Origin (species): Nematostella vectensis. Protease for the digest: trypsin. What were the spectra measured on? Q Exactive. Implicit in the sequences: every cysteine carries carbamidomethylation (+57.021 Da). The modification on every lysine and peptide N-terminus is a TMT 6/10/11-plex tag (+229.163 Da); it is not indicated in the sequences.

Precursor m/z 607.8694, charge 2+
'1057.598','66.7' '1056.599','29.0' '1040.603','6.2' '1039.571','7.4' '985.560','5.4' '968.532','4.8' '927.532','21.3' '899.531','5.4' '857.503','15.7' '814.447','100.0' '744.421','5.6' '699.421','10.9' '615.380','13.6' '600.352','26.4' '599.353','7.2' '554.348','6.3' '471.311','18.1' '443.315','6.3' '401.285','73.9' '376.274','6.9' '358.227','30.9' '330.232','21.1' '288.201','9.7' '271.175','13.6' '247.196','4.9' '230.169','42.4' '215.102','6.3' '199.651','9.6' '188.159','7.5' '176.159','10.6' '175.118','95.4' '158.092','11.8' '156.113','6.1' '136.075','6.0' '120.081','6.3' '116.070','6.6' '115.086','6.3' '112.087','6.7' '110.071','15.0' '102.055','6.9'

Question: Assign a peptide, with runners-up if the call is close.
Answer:
#1 QLEVDILR 99%

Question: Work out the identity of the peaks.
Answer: y1 (175.12) | y2 (288.20) | y3 (401.29) | y5 (615.38) | y6 (744.42) | y7 (857.50) | b1 (358.23) | b2 (471.31) | b3 (600.35) | b4 (699.42) | b5 (814.45) | b6 (927.53) | y1-NH3 (158.09) | y2-NH3 (271.18) | a1 (330.23) | a2 (443.32) | a6 (899.53) | p-NH3++ (599.35) | int(VD) (215.10) | imm(E) (102.06) | imm(R-NH3) (112.09) | cleaved tag (230.17)

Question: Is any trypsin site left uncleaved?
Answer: No missed sites.